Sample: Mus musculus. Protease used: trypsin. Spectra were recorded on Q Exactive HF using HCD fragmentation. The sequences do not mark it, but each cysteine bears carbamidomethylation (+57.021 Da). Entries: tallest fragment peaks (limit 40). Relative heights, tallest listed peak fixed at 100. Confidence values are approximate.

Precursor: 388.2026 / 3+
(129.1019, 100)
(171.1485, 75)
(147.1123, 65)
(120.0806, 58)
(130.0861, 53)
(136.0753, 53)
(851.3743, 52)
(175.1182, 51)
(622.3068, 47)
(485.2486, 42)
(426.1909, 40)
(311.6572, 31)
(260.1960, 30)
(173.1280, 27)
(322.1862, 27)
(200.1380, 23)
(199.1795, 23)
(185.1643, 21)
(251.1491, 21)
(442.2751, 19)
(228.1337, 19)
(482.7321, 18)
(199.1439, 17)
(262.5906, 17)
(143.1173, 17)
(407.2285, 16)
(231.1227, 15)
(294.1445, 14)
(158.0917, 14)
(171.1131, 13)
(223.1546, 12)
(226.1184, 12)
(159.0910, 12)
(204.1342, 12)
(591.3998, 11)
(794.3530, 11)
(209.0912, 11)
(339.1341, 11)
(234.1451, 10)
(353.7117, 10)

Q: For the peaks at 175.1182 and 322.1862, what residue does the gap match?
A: A residue mass of 147.0684, that of phenylalanine (F), matches the observed gap of 147.0680.

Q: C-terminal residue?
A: It is arginine (R).

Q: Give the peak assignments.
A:
immonium F: 120.0806
immonium Y: 136.0753
internal-LG-CO: 143.1173
y1-NH3: 158.0917
internal-LG: 171.1131
a2: 171.1485
y1: 175.1182
b2: 199.1439
internal-LGG: 228.1337
y4 2+: 311.6572
y2: 322.1862
y7 2+: 426.1909
y8 2+: 482.7321
y3: 485.2486
y4: 622.3068
y6: 794.3530
y7: 851.3743

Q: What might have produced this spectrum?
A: VVLGGDHYFR
Estimated probability: 0.99

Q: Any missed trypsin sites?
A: There are none.

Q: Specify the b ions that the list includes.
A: b2.

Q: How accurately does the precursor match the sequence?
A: The calculated m/z is 388.2050, so the error is -6.1 ppm.